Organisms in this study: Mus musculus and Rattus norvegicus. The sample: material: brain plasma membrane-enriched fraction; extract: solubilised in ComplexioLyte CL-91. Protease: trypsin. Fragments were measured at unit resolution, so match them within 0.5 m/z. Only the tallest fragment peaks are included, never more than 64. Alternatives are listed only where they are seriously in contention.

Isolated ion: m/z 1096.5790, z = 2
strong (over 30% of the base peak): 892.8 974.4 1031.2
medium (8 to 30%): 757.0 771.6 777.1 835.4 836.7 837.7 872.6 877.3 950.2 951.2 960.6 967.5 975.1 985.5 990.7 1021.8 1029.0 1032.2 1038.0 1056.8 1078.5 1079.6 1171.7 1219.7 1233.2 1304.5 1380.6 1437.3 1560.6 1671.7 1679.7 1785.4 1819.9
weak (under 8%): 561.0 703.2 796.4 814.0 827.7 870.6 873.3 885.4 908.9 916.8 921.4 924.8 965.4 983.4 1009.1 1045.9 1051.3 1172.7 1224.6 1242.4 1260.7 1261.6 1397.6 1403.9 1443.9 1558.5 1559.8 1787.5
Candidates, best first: {"DPYGKPVDIWAC(+57.02)GVILYIL": "weak, 50%", "DPYGKPVDLWAC(+57.02)GVILYIL": "weak, 50%"}
The sequence fits with Ile and with Leu.
Neutral mass: 2191.143 Da
Explained peaks (first sequence):
* 872.6 = b(8)
* 892.8 = b(16)(2+)
* 908.9 = y(16)(2+)
* 967.5 = b(9)-H2O
* 974.4 = b(17)(2+)
* 985.5 = b(9)
* 990.7 = y(17)(2+)
* 1021.8 = y(9)
* 1031.2 = b(18)(2+)
* 1171.7 = b(10)
* 1172.7 = b(10) M+1
* 1224.6 = b(11)-H2O
* 1242.4 = b(11)
* 1558.5 = b(14)
* 1671.7 = b(15)